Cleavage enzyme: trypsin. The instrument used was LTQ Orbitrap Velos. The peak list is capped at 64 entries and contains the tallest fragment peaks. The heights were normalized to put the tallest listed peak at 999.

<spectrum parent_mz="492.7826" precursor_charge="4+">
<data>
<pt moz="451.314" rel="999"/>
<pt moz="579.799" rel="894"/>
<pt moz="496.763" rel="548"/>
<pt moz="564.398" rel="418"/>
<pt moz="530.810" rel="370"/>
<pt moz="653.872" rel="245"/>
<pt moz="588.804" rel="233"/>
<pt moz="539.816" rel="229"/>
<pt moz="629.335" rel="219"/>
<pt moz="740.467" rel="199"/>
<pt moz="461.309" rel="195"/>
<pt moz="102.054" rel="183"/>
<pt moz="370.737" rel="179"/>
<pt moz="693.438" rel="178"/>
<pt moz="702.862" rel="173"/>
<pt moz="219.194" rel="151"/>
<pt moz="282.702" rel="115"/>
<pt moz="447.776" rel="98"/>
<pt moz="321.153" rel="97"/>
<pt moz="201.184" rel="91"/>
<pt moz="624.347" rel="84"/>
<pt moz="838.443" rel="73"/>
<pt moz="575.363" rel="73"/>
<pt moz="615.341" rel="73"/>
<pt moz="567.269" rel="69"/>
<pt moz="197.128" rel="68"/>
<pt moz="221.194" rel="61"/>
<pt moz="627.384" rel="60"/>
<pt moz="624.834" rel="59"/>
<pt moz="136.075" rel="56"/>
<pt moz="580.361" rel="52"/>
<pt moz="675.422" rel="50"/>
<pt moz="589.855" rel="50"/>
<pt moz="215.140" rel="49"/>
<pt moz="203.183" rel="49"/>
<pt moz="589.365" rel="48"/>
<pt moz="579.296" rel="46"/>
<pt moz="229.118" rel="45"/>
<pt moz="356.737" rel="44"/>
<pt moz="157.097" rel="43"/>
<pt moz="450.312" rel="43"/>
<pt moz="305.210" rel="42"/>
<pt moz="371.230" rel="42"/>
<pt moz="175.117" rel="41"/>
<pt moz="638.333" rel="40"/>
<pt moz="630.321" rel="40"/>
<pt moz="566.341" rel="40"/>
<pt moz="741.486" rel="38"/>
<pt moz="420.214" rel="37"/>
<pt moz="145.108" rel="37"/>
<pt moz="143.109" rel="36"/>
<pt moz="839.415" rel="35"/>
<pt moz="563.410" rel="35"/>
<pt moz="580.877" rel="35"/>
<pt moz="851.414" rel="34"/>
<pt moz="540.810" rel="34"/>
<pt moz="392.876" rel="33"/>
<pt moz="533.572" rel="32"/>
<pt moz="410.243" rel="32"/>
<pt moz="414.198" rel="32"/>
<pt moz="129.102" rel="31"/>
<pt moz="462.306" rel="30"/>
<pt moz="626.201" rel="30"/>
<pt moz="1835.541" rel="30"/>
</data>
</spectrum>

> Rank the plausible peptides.
[+304.2054]-RPS[+79.9663]IPGPSVELK[+304.2054] - very high

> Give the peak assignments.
{"y1": 451.314, "b8-H2O++": 579.799, "b6++": 496.763, "y2": 564.398, "b10-H3PO4++": 653.872, "b8++": 588.804, "b8-H3PO4++": 539.816, "b9-H2O++": 629.335, "b4-H3PO4": 740.467, "b1": 461.309, "Imm-E": 102.054, "b4-H3PO4++": 370.737, "y3": 693.438, "b10++": 702.862, "y2++": 282.702, "b6-H3PO4++": 447.776, "b4": 838.443, "PGPSVE internal": 567.269, "b3-H3PO4": 627.384, "y3-H2O": 675.422, "VE internal": 229.118, "whole tag": 305.210, "b9++": 638.333}

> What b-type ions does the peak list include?
b1, b4, b6, b8, b9 and b10.

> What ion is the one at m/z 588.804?
The peak at m/z 588.804 comes from b8++, that is, the first 8 residues (RPSIPGPS), charge 2+.

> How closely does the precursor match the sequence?
Referenced to the computed m/z of 492.7839, the error is -2.7 ppm.